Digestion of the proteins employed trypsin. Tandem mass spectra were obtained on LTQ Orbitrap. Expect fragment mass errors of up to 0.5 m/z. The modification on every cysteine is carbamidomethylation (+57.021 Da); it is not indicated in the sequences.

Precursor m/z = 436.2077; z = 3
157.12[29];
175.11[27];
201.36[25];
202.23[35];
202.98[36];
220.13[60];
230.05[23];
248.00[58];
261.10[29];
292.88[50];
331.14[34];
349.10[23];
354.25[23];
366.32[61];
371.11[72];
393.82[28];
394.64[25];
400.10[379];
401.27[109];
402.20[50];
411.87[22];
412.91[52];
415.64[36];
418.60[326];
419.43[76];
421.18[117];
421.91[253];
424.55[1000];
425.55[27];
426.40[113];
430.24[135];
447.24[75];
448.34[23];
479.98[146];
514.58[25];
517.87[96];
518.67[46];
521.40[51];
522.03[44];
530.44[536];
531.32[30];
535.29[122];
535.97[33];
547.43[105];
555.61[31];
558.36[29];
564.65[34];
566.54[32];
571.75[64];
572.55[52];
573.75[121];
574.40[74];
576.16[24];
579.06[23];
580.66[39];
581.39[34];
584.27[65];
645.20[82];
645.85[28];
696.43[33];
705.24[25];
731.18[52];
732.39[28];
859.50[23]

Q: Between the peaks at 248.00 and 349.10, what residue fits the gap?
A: The difference is 101.10, which corresponds to threonine (T), residue mass 101.05.

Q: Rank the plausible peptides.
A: CSTVQFHWNK - firm, 99%

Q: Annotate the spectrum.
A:
220.13 → a2
230.05 → b2-H2O
248.00 → b2
261.10 → y2
331.14 → b3-H2O
349.10 → b3
366.32 → y5²⁺
421.91 → b7-H2O²⁺ or y6-NH3²⁺
447.24 → y3
479.98 → y7²⁺
530.44 → y8²⁺
573.75 → y9²⁺
576.16 → b5
584.27 → y4
859.50 → y6

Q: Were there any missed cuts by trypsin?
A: None.

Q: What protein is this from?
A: Eukaryotic translation initiation factor 2A (OsJ_07449, B9F0Z2), residues 221 to 230; number of other genes with the same peptide: 1.